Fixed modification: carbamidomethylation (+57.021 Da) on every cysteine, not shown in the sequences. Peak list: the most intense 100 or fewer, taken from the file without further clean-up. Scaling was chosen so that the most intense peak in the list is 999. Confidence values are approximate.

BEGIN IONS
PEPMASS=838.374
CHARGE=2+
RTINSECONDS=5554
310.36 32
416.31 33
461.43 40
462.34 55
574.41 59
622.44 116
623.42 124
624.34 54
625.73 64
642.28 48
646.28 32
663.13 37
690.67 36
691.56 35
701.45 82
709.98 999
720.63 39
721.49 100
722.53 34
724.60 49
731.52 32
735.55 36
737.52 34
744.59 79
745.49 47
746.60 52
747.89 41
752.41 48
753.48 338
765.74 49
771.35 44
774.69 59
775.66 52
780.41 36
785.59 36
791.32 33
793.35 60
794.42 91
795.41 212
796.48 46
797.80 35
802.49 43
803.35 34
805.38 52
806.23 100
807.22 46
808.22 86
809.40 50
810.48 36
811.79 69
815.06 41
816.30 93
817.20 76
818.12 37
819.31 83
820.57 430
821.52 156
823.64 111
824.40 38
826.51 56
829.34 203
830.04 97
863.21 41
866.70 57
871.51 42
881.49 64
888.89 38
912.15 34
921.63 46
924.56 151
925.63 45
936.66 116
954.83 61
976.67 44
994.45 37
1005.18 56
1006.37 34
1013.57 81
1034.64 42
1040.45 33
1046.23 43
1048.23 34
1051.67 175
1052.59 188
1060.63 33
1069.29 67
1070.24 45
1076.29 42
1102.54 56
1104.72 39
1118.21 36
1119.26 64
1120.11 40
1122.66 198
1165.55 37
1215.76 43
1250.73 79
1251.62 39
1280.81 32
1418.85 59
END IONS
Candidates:
1. MYTDIQEPM(ox)FSAAR (confidence 0.90)
Chemical formula: C72H110N18O24S2
Theoretical neutral mass: 1674.7382 Da
Backbone bonds with an ion: 5 of 13
Protein match: Ubiquilin-4 (UBQLN4, Q9NRR5)
Species: Homo sapiens
Neutral mass: 1674.733 Da
Peak assignments: 752.41 [b6], 795.41 [y7], 796.48 [y7 M+1], 829.34 [parent-18^2], 881.49 [b7], 924.56 [y8], 925.63 [y8 M+1], 1034.64 [y9-18], 1052.59 [y9], 1165.55 [y10], 1280.81 [y11]

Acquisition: The sample under study is from Homo sapiens. 100 µg protein extract separated on 10% SDS-PAGE; each lane cut into 22 bands, in-gel trypsin digestion; label-free LC-MS/MS on LTQ or LTQ Orbitrap Velos. Sample details: material: carotid atherosclerotic plaque tissue; clinical group: carotid atherosclerosis; method: SDS-PAGE in-gel tryptic digest, label-free LC-MS/MS; fraction: gel band 8. Proteolytic enzyme: trypsin. Dissociation method: CID. Fragment tolerance: 0.5 m/z.